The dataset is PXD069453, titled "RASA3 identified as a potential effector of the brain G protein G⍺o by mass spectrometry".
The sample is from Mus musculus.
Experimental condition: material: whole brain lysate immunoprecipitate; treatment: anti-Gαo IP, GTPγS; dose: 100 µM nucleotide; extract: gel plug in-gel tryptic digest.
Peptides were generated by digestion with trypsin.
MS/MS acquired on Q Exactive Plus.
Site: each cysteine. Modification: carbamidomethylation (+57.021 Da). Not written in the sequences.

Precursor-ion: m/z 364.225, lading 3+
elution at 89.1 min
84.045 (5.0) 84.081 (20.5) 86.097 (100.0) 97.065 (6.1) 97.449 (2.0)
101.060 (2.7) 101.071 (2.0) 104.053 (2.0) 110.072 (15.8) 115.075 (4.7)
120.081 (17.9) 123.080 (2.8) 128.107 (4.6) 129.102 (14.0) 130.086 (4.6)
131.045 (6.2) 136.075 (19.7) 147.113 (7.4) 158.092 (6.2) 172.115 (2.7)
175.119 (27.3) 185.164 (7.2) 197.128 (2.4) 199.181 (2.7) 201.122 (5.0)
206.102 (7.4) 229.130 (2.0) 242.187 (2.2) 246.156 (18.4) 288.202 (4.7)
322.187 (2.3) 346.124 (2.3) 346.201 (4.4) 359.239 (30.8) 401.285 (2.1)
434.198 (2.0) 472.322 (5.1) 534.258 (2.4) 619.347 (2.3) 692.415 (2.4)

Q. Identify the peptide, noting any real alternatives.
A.
* LKVDYLIAR | 99%

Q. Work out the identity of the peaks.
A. immonium K-NH3 (84.081) | immonium L/I (86.097) | immonium Y (136.075) | y1-NH3 (158.092) | y1 (175.119) | y2-NH3 (229.130) | b2 (242.187) | y2 (246.156) | y3 (359.239) | y4 (472.322) | b5 (619.347)

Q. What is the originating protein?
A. Rapamycin-insensitive companion of mTOR (Rictor, Q6QI06), residues 123 to 131.

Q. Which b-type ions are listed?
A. b2 and b5.

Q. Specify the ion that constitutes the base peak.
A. At m/z 86.097: immonium L/I, corresponding to the immonium ion of leucine or isoleucine.